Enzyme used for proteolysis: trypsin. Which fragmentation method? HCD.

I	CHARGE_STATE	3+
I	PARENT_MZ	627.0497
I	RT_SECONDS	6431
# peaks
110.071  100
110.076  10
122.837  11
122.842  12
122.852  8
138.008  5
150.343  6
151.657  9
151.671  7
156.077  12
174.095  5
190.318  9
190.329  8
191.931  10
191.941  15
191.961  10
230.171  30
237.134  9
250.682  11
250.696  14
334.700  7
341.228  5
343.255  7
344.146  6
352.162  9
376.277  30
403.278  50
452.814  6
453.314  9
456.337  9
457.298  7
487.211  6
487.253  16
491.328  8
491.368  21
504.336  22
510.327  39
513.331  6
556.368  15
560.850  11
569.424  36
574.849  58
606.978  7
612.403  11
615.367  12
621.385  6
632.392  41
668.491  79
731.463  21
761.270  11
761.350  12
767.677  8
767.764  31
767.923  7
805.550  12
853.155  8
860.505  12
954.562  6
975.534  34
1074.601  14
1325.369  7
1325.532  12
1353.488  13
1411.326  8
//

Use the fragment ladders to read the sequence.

The uncharged mass of the precursor at m/z 627.0497 (3+) is 1878.127 Da.

y series, C-terminal end first, starting from the mass of water plus a proton (19.018):
y1 376.277: +357.259 = K(+229.16)
y2 504.336: +128.059 = Q
y3 632.392: +128.056 = Q
y4 731.463: +99.071 = V
y5 860.505: +129.042 = E
y6 975.534: +115.029 = D
y7 1074.601: +99.067 = V
The gap from the last y ion to the whole peptide (MH+) is 804.53, which corresponds to a stretch of undetermined residues

b series read N-terminus first; origin at a proton (1.007):
b1 343.255: +342.248 = L/I with the terminal +229.16
b2 456.337: +113.082 = L/I
b3 569.424: +113.087 = L/I
b4 668.491: +99.067 = V
b5 805.550: +137.059 = H

(+229.16)-LLIVHVDEVQQK(+229.16) matches; calculated mass 1878.134 Da. The masses do not tell L from I, so that choice is not read from the ladders.

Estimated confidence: near certain, 99%
Peak labels:
ion	m/z
imm H	110.071
whole tag	230.171
VH internal	237.134
b1	343.255
VDE internal	344.146
HVD internal	352.162
y1	376.277
b5^2+	403.278
b6^2+	452.814
b2	456.337
y2	504.336
b7^2+	510.327
b3	569.424
b8^2+	574.849
y3-NH3	615.367
y3	632.392
b4	668.491
y4	731.463
b5	805.550
y5	860.505
y6	975.534
y7	1074.601